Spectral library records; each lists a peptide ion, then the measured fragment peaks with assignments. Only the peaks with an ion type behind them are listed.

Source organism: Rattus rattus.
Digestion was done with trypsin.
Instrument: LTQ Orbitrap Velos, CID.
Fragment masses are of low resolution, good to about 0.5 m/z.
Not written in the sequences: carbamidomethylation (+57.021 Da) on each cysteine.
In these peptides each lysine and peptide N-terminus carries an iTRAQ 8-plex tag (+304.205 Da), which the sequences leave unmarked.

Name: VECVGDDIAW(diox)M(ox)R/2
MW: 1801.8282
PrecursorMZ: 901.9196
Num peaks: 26
404.4 526 b1
533.3 380 b2
693.5 285 b3
724.5 520 y5
725.5 120 y5 iso1
775.5 543 b4-17
776.5 188 b4-17 iso1
792.5 303 b4
793.6 85 b4 iso1
839.5 430 y6
840.6 169 y6 iso1
947.5 381 b6-17
948.5 118 b6-17 iso1
964.6 860 b6
965.6 275 b6 iso1
1011.5 319 y8
1012.6 120 y8 iso1
1079.6 999 b7
1080.5 336 b7 iso1
1192.7 193 b8
1193.6 113 b8 iso1
1263.7 131 b9
1270.6 173 y10
1271.5 114 y10 iso1
1399.6 364 y11
1400.5 214 y11 iso1
Estimated confidence: 90%